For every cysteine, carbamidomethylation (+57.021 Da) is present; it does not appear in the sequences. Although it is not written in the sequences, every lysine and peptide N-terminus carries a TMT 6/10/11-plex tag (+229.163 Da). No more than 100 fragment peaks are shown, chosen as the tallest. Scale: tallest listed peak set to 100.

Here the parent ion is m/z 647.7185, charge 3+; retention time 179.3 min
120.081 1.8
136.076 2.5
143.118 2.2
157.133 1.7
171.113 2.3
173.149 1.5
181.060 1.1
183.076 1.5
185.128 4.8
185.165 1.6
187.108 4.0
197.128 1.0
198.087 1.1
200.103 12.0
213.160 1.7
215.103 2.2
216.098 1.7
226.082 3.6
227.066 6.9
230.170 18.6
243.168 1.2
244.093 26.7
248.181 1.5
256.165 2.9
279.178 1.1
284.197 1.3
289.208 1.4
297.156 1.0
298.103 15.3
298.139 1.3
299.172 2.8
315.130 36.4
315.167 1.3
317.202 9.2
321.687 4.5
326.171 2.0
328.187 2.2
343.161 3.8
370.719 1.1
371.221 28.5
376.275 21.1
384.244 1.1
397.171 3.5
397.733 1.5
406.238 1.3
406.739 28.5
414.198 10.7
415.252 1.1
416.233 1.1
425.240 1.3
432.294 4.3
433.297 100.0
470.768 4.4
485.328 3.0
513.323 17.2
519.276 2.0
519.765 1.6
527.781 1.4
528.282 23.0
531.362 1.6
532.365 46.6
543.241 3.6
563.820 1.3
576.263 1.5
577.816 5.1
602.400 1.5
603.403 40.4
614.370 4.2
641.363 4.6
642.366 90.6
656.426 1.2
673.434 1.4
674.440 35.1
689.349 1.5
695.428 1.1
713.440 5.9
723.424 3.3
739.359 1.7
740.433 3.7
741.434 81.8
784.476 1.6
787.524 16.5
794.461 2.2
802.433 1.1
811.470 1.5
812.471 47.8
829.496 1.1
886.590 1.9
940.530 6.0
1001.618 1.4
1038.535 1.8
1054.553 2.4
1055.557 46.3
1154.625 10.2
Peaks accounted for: y1 +K 376.275 | y2 +G 433.297 | y3 +V 532.365 | y4 +A 603.403 | y5 +A 674.440 | y6 +L 787.524 | y7 +V 886.590 | y8 +D 1001.618 | b1 +S 317.202 | b3 +PV 513.323 | b4 +E 642.366 | b5 +V 741.434 | b6 +A 812.471 | b7 +Q 940.530 | b8 +D 1055.557 | b9 +V 1154.625 | b5-H2O 723.424 | b6-H2O 794.461 | b8-NH3 1038.535 | a1 289.208 | a3 485.328 | a4 614.370 | a5 713.440 | a6 784.476 | int VA-CO 143.118 | int LA-CO 157.133 | int VA 171.113 | int LA 185.128 | int VL-CO 185.165 | int DV-CO 187.108 | int PV 197.128 | int AQ 200.103 | int VL 213.160 | int DV 215.103 | int QD-CO 216.098 | int QD 244.093 | int LAA 256.165 | int VLA 284.197 | int VAQ 299.172 | int AQD 315.130 | int PVE 326.171 | int VEV 328.187 | int QDV 343.161 | int VAQD 414.198 | int PVEV 425.240 | whole tag 230.170
Match: SPVEVAQDVLAAVGK [0.99]
Molecular formula: C81[13C]8H151N19[15N]2O26
Measured neutral mass: 1940.134 Da

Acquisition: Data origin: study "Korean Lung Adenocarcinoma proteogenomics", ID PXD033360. organism=Homo sapiens. enzyme=trypsin. These are HCD spectra acquired on Q Exactive.